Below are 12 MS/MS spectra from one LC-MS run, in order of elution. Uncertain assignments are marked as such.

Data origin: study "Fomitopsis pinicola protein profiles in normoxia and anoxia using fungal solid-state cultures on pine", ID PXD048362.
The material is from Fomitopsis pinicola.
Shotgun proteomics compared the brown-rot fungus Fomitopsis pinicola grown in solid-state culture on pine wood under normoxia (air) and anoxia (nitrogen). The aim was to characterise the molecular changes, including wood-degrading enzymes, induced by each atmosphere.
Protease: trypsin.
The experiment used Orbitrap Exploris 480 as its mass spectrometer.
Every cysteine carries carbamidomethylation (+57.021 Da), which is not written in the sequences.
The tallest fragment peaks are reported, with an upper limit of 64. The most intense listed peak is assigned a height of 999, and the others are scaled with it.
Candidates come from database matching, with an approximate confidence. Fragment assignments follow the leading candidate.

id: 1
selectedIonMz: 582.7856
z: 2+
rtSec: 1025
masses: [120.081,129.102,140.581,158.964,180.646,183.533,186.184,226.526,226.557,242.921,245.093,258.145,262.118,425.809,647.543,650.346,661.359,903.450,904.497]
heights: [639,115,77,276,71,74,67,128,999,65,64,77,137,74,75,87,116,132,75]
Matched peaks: 661.36 -> y6+, 903.45 -> y8+, 262.12 -> b2+, 129.10 -> y1-H2O+, 258.15 -> y2-NH3+, 245.09 -> b2-NH3+, 120.08 -> immonium F
Ranked matches:
1. FNNQSADIQK	0.60

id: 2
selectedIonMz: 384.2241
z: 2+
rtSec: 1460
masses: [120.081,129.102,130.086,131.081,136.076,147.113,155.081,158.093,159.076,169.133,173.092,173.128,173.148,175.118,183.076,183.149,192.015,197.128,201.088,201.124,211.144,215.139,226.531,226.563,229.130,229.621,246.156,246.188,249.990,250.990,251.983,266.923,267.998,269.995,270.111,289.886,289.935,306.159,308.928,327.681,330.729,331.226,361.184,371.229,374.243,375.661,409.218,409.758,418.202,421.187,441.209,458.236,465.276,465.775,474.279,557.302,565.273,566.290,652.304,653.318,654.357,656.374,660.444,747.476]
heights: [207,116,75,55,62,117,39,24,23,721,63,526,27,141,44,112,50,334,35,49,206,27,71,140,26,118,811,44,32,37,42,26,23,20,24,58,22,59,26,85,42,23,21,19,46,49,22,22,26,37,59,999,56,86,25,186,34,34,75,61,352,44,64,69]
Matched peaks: 175.12 -> y1+, 246.16 -> y2+, 361.18 -> y3+, 458.24 -> y4+, 229.62 -> y4++, 557.30 -> y5+, 654.36 -> y6+, 327.68 -> y6++, 211.14 -> b2+, 158.09 -> y1-NH3+, 229.13 -> y2-NH3+, 441.21 -> y4-NH3+, 183.15 -> a2+, 169.13 -> PV-CO internal, 197.13 -> PV internal
Ranked matches:
1. IPVPDAR	0.99

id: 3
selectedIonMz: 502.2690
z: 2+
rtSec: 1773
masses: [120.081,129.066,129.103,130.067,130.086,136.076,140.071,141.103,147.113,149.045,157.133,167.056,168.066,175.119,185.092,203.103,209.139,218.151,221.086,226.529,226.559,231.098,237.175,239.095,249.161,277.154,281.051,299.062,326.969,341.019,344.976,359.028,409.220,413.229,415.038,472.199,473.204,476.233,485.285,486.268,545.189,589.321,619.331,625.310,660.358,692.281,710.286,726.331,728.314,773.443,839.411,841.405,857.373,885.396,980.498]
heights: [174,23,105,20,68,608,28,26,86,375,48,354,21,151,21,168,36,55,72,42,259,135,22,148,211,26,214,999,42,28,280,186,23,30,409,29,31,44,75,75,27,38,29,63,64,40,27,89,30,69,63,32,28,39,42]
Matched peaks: 147.11 -> y1+, 218.15 -> y2+, 476.23 -> y4+, 589.32 -> y5+, 660.36 -> y6+, 773.44 -> y7+, 231.10 -> b2+, 129.10 -> y1-H2O+, 130.09 -> y1-NH3+, 839.41 -> b8-H2O+, 203.10 -> a2+
Ranked matches:
1. TEIALEEAK	0.90

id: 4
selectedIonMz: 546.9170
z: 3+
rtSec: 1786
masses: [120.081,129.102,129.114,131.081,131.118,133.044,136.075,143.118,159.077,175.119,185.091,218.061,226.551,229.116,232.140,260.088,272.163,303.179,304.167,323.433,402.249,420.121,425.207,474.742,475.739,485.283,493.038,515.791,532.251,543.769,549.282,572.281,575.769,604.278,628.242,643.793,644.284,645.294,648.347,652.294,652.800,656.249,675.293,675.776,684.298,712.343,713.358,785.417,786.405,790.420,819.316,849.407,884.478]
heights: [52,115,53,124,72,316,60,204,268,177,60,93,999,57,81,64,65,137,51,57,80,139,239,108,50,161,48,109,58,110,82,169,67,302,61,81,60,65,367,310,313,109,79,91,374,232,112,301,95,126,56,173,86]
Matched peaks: 175.12 -> y1+, 232.14 -> y2+, 303.18 -> y3+, 402.25 -> y4+, 549.28 -> y5+, 712.34 -> y6+, 849.41 -> y7+, 425.21 -> y7++, 474.74 -> y8++, 532.25 -> y9++, 575.77 -> y10++, 604.28 -> y11++, 684.30 -> y12++, 159.08 -> b2+, 272.16 -> b3+, 485.28 -> y5-CH4SO+, 648.35 -> y6-CH4SO+, 884.48 -> y8-CH4SO+, 543.77 -> y10-CH4SO++, 572.28 -> y11-CH4SO++, 652.29 -> y12-CH4SO++, 675.29 -> y12-H2O++, 675.78 -> y12-NH3++, 131.08 -> a2+, 260.09 -> GSD internal, 420.12 -> CGSD internal, 129.11 -> immonium R, 133.04 -> immonium C(cam), 136.08 -> immonium Y, 652.80 -> y12-CH4SO++ isotope
Ranked matches:
1. TGICGSDVHYM(ox)VAGR	0.99

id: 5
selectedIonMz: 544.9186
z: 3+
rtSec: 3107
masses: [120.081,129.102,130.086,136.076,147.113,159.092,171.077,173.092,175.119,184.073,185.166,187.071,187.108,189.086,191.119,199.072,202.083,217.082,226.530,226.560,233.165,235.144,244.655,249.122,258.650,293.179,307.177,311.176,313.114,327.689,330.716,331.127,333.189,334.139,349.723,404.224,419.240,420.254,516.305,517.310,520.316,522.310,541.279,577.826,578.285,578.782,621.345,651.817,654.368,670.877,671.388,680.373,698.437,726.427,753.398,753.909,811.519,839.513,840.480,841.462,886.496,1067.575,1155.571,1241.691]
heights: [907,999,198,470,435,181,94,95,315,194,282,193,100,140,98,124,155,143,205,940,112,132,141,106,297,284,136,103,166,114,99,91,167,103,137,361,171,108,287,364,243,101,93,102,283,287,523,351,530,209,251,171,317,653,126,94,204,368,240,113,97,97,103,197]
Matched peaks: 175.12 -> y1+, 333.19 -> y3+, 404.22 -> y4+, 517.31 -> y5+, 654.37 -> y6+, 327.69 -> y6++, 1155.57 -> y10+, 578.29 -> y10++, 651.82 -> y11++, 202.08 -> b3+, 331.13 -> b4+, 184.07 -> b3-H2O+, 313.11 -> b4-H2O+, 334.14 -> EFG internal, 120.08 -> immonium F, 159.09 -> immonium W, 578.78 -> y10++ isotope
Ranked matches:
1. GGSEFGEEWHLAGTR	0.99

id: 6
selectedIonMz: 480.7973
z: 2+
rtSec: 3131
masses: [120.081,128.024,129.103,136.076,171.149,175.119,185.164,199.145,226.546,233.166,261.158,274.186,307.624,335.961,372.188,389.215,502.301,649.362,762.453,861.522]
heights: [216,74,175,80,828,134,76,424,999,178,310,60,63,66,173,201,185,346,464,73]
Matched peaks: 261.16 -> y3+, 389.22 -> y4+, 502.30 -> y5+, 649.36 -> y6+, 762.45 -> y7+, 861.52 -> y8+, 199.15 -> b2+, 129.10 -> y1-H2O+, 372.19 -> y4-NH3+, 171.15 -> a2+, 120.08 -> immonium F
Ranked matches:
1. VVLFIQGGK	0.99

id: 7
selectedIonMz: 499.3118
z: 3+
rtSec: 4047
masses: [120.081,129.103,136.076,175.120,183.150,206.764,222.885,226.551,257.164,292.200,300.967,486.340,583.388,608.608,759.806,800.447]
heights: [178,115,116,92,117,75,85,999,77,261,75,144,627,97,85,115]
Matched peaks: 175.12 -> y1+, 486.34 -> y4+, 583.39 -> y5+, 292.20 -> y5++, 800.45 -> b8+, 257.16 -> y2-NH3+
Ranked matches:
1. ATKELGLSIPLVVR	0.90

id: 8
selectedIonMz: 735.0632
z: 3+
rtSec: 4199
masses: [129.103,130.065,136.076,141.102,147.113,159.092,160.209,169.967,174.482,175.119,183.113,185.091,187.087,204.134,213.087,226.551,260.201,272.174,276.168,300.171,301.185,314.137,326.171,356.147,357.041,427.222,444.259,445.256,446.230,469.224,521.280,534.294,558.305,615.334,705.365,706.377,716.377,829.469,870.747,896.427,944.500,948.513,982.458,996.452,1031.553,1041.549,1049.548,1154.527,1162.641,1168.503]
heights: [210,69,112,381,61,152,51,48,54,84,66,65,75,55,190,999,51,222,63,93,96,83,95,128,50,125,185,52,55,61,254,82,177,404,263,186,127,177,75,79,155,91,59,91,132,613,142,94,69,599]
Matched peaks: 147.11 -> y1+, 260.20 -> y2+, 615.33 -> y5+, 716.38 -> y6+, 829.47 -> y7+, 944.50 -> y8+, 1041.55 -> y9+, 521.28 -> y9++, 534.29 -> b4+, 948.51 -> b8+, 1049.55 -> b9+, 1162.64 -> b10+, 129.10 -> y1-H2O+, 1031.55 -> b9-H2O+, 326.17 -> LPD internal, 356.15 -> PEE internal, 427.22 -> TLPD internal, 136.08 -> immonium Y
Ranked matches:
1. IKEYIATETLPDLTPEEIK	0.99

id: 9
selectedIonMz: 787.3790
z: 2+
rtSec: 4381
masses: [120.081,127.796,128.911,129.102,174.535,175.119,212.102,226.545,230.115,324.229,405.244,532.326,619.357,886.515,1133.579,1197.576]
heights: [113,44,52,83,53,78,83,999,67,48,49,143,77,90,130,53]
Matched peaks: 175.12 -> y1+, 532.33 -> y4+, 619.36 -> y5+, 1197.58 -> y10+, 230.12 -> b3+, 886.52 -> y8-CH4SO+, 1133.58 -> y10-CH4SO+, 212.10 -> b3-H2O+, 120.08 -> immonium F
Ranked matches:
1. GATFSCAM(ox)LSPIFR	0.90

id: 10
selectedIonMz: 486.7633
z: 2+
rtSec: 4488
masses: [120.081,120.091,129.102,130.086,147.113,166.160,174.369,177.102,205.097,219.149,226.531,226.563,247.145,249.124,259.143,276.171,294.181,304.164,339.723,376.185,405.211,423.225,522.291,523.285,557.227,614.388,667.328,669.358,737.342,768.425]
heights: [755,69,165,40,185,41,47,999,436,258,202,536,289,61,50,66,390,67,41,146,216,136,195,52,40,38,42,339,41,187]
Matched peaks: 147.11 -> y1+, 294.18 -> y2+, 423.23 -> y3+, 522.29 -> y4+, 669.36 -> y5+, 768.43 -> y6+, 205.10 -> b2+, 304.16 -> b3+, 129.10 -> y1-H2O+, 130.09 -> y1-NH3+, 405.21 -> y3-H2O+, 177.10 -> a2+, 276.17 -> a3+, 219.15 -> FV-CO internal, 247.15 -> FV internal, 376.19 -> FVE internal, 120.08 -> immonium F
Ranked matches:
1. GFVFVEFK	0.99

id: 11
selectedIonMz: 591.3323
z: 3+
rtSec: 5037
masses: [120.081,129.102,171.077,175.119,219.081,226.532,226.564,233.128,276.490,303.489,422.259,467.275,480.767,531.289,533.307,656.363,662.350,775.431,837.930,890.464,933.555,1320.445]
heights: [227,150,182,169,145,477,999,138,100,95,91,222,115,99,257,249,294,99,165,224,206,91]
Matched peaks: 175.12 -> y1+, 533.31 -> y5+, 662.35 -> y6+, 775.43 -> y7+, 890.46 -> y8+, 467.28 -> y13+++, 656.36 -> b6+
Ranked matches:
1. DKEALVLLDLESGTLR	0.90

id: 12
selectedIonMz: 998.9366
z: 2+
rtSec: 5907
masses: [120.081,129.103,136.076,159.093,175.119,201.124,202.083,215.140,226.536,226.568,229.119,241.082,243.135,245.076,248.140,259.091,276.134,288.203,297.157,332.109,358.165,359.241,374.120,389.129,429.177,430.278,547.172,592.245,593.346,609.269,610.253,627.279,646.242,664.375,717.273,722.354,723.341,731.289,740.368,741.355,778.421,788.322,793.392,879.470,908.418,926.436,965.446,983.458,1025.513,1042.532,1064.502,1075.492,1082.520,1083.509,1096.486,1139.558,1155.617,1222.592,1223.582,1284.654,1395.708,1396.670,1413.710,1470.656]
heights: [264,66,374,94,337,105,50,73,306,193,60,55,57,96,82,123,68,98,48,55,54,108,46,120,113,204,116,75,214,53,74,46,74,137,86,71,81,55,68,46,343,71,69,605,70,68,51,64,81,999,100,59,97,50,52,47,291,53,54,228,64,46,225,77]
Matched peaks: 1096.49 -> y10+, 547.17 -> b4+, 646.24 -> b5+, 717.27 -> b6+, 788.32 -> b7+, 129.10 -> y1-H2O+
Ranked matches:
1. (ac)-MEDEVAALVIDNGSGM(ox)CK	0.90